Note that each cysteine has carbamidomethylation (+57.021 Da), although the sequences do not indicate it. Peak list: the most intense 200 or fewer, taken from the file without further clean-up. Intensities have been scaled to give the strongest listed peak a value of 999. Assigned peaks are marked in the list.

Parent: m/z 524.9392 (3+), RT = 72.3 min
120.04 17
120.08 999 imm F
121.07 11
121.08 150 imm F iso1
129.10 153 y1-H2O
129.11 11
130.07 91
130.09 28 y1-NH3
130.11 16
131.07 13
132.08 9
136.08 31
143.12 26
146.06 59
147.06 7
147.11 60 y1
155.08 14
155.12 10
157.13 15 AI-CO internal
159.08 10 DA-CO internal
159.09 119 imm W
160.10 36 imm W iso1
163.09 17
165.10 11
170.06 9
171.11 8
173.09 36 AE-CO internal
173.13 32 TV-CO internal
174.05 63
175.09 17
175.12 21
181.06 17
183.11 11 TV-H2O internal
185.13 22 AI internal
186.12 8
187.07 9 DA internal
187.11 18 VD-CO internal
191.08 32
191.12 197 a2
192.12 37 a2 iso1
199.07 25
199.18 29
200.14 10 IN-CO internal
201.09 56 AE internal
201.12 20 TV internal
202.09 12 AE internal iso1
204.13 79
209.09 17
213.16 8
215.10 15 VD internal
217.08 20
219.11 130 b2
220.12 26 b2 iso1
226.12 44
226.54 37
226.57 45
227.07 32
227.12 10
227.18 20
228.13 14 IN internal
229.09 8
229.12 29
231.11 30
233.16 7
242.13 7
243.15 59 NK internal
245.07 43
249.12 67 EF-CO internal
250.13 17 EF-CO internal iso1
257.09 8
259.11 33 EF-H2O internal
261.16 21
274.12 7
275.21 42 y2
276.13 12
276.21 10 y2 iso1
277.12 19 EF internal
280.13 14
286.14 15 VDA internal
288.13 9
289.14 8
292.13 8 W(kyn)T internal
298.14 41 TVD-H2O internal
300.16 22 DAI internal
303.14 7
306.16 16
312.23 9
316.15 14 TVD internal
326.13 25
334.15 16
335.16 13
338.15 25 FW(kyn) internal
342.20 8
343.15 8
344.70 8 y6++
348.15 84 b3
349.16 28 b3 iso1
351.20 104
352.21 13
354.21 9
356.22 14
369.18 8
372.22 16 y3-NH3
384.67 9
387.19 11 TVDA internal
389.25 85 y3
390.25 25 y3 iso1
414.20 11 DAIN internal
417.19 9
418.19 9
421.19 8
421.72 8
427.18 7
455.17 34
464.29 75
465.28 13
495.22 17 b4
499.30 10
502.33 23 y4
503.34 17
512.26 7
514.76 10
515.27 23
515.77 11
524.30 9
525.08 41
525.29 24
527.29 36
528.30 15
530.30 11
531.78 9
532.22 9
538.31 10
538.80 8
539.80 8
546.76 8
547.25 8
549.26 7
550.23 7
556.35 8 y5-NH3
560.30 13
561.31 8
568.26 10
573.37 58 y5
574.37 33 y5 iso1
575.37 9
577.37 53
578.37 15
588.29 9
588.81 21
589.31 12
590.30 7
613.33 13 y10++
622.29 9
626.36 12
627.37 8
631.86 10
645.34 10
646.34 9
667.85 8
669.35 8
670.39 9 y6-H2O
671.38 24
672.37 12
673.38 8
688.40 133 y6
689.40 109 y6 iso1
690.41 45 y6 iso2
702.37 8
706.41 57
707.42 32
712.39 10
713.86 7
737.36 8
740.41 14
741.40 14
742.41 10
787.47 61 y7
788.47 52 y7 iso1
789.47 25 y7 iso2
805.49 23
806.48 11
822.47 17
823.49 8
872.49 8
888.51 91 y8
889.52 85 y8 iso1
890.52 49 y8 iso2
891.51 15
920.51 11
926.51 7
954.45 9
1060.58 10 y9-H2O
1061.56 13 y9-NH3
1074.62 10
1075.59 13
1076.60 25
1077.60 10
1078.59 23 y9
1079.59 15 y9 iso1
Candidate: FAEFW(kyn)TVDAINKK
ID confidence: fairly high
Elemental formula: C74H109N17O21; Matched intensity: 61%; Cleavages seen: 11 of 12; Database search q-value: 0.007; From protein: ABC-type dipeptide transport system, periplasmic component (Ferpe_1837, H9UEE5); Position in protein: 195-207; Taxon: Fervidobacterium pennivorans; Order not shown by the fragments: F1-A2

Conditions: Taxon: Fervidobacterium pennivorans DSM 9078. Experimental condition: strain: DSM 9078; genome: CP003260. Digestion protease: trypsin. Run on Orbitrap Exploris 480.